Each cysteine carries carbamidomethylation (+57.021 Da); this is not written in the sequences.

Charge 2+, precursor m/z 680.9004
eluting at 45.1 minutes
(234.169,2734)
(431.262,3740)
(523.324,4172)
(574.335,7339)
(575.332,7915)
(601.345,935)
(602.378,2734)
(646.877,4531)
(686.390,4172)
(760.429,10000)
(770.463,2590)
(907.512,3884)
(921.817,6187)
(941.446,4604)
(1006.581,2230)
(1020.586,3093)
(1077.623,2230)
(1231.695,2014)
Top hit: IGIGLFSVSQLAR - 0.90
PTMs: none | Molecular formula: C62H105N17O17 | Calculated mass: 1359.7874 Da | Cleavages seen: 5 of 12 | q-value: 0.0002 | Protein: HATPase superfamily protein (CCNA_01083, A0A0H3C7A1) | Location: 140-152 | Stretches of unproven order: I1-I3, S7-V8, S9-R13
What each peak is: 574.335 is y5, 760.429 is y7, 907.512 is y8, 1020.586 is y9, 1077.623 is y10

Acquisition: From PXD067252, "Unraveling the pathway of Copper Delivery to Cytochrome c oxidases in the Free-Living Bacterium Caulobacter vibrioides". Sample source (organism): Caulobacter vibrioides NA1000. Sample details: strain: NA1000; material: whole cells. Proteolysis was carried out with trypsin. Instrument: timsTOF Pro.